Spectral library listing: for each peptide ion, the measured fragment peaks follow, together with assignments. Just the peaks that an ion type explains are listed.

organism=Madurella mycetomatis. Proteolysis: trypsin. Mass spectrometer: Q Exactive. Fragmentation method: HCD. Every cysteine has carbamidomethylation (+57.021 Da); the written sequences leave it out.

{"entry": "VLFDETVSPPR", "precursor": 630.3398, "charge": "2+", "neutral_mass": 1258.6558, "data": [[157.097, 6, "internal SP-CO"], [158.092, 6, "y(1)-NH3"], [173.129, 7, "internal TV-CO"], [175.119, 27, "y(1)"], [185.092, 7, "internal SP"], [185.165, 99, "a(2)"], [201.124, 8, "internal TV"], [213.160, 100, "b(2)"], [235.107, 24, "internal FD-CO"], [245.075, 6, "internal DE"], [255.147, 14, "y(2)-NH3"], [263.102, 11, "internal FD"], [272.169, 6, "y(2)"], [352.197, 41, "y(3)-NH3"], [369.224, 40, "y(3)"], [376.185, 6, "internal LFD"], [392.144, 6, "internal FDE"], [439.228, 6, "y(4)-NH3"], [456.256, 45, "y(4)"], [555.326, 26, "y(5)"], [656.374, 45, "y(6)"], [785.417, 48, "y(7)"], [900.441, 55, "y(8)"], [1029.499, 6, "y(9)-H2O"], [1047.510, 77, "y(9)"]]}
Assignment confidence: probable, 90%

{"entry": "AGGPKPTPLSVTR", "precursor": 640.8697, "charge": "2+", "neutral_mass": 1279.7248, "data": [[158.092, 7, "a(3)"], [175.119, 16, "y(1)"], [186.087, 42, "b(3)"], [212.103, 11, "internal GGP"], [283.140, 6, "b(4)"], [672.403, 15, "y(6)"], [870.505, 100, "y(8)"]]}
Assignment confidence: secure, 99%